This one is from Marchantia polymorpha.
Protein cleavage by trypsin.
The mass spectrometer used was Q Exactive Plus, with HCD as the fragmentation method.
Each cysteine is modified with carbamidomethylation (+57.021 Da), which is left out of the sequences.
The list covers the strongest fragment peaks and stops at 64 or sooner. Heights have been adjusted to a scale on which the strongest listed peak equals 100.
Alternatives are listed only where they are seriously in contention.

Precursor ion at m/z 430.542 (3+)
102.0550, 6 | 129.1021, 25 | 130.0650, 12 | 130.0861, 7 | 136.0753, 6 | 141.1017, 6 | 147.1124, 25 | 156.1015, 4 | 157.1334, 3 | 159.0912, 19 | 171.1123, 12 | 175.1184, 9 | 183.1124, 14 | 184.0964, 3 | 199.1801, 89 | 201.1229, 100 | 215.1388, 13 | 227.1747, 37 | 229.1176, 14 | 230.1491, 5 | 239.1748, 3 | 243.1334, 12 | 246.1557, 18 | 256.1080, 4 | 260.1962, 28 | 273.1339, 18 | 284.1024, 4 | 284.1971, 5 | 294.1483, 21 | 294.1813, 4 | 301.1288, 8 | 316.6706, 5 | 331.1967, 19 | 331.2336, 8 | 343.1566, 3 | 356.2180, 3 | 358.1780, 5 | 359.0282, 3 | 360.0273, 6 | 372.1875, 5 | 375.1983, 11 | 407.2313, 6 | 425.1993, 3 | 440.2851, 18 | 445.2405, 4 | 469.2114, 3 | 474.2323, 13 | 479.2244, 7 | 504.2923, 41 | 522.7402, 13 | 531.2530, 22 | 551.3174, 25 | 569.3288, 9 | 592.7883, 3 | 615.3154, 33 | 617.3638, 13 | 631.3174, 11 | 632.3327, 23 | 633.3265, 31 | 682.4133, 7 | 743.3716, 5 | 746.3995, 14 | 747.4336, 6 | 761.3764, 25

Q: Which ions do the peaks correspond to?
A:
175.1184 y1+
246.1557 y2+
375.1983 y3+
632.3327 y5+
316.6706 y5++
761.3764 y6+
474.2323 y7++
531.2530 y8++
229.1176 b2+
343.1566 b3+
743.3716 y6-H2O+
372.1875 y6-H2O++
201.1229 a2+
102.0550 imm(E)
159.0912 imm(W)

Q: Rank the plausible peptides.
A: DLNWEKEEAR (99%)

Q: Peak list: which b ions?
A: b2 and b3.

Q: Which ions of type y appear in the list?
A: y1, y2, y3, y5, y6, y7 and y8.